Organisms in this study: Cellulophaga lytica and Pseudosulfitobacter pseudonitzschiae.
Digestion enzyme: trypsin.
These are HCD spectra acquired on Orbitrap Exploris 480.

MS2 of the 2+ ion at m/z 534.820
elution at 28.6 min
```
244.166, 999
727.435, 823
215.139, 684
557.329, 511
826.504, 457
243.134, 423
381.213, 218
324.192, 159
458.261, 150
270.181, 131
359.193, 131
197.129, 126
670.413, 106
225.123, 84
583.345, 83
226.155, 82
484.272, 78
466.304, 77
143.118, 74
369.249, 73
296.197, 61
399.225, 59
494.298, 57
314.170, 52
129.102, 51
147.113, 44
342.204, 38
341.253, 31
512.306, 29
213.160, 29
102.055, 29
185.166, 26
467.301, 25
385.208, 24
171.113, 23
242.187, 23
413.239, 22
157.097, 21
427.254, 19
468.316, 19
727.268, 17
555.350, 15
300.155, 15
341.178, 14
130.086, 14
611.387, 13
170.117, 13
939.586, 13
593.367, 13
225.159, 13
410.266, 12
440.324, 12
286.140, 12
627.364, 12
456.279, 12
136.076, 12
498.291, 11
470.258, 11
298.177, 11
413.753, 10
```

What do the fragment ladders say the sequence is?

With a charge of 2+, the precursor at m/z 534.820 amounts to 1067.625 Da as a neutral molecule.

y series | from C-terminus | start H2O + H+ (19.018):
y1 147.113: +128.095 = K
y2 244.166: +97.053 = P
y3 359.193: +115.027 = D
y4 458.261: +99.068 = V
y5 557.329: +99.068 = V
y6 670.413: +113.084 = L/I
y7 727.435: +57.022 = G
y8 826.504: +99.069 = V
y9 939.586: +113.082 = L/I
From the last y ion to the whole peptide (MH+): 129.05 = E

b ions, from the N-terminus, starting at a proton (1.007):
b2 243.134: +242.127 = a mass that would fit E + L/I, or K + N
b3 342.204: +99.070 = V
b4 399.225: +57.021 = G
b5 512.306: +113.081 = L/I

Spectrum assigned to ELVGIVVDPK (calc. 1067.623 Da). Caveat: nothing in these steps tells L from I.

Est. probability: 99%
Peak annotations:
102.055: a1
129.102: y1-H2O
130.086: y1-NH3
143.118: internal-GI-CO
147.113: y1
157.097: internal-VG
171.113: internal-GI
185.166: internal-LV-CO
213.160: internal-LV
215.139: a2
225.123: b2-H2O
226.155: y2-H2O
243.134: b2
244.166: y2
270.181: internal-LVG
314.170: internal-VVD
324.192: b3-H2O
341.178: y3-H2O
342.204: b3
359.193: y3
369.249: internal-VGIV
381.213: b4-H2O
399.225: b4
413.753: y8^2
427.254: internal-IVVD
458.261: y4
494.298: b5-H2O
512.306: b5
557.329: y5
593.367: b6-H2O
670.413: y6
727.435: y7
826.504: y8
939.586: y9